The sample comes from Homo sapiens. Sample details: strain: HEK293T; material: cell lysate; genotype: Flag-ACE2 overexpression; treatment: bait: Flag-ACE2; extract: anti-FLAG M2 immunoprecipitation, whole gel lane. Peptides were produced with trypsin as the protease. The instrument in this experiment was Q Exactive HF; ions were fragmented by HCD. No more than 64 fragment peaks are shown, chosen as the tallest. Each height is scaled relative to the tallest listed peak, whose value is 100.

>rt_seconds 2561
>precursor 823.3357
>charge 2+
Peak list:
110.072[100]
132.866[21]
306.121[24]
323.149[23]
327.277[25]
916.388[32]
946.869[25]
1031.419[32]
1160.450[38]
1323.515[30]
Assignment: ANHYEDYGD(cam)YWR
Est. probability: 35%
Other candidates: other, probability 65%
Measured neutral mass: 1644.657 Da
Peak identities: {"110.072": "imm. H", "306.121": "b(3)-NH3+", "323.149": "b(3)+", "916.388": "y(6)+", "1031.419": "y(7)+", "1160.450": "y(8)+", "1323.515": "y(9)+"}